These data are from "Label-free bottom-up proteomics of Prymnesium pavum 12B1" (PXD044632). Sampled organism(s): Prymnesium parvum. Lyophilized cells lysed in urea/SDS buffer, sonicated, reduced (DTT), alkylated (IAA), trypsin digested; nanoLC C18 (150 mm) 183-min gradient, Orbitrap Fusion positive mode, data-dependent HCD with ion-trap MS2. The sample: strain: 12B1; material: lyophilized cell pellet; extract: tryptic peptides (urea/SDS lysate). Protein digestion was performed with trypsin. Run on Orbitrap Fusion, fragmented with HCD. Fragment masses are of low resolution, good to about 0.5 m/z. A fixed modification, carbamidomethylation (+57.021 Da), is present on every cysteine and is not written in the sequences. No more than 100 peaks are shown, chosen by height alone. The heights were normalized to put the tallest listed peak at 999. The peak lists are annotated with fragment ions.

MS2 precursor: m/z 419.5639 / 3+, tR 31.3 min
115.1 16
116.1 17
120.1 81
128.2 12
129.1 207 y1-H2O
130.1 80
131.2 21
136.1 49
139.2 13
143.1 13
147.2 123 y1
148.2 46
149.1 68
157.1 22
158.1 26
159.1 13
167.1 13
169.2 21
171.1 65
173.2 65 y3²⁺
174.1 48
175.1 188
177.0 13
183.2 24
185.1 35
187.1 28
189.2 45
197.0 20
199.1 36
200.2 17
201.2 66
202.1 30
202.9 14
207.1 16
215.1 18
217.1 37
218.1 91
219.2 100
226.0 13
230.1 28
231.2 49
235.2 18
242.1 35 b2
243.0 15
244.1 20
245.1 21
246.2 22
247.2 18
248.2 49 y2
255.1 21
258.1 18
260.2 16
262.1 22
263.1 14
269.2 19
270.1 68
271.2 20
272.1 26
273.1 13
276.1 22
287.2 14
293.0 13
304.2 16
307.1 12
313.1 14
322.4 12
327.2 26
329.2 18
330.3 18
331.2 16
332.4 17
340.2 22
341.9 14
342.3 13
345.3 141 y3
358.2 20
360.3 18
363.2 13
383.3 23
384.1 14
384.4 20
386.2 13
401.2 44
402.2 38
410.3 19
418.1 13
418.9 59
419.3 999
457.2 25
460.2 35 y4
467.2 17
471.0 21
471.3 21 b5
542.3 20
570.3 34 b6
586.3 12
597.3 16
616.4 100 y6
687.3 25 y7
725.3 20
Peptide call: LKGGDVAGVDPTK, almost certain
Mods: none
Formula: C54H93N15O19
Theoretical neutral mass: 1255.6772 Da
Precursor mass error: -5.8 ppm
Cleavages seen: 8 of 12
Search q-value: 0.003
Source protein: HP domain-containing protein (AB1Y20_017897, A0AB34JQ23)
Residues the ladder does not order: L1-K2, G3-D5, G8-V9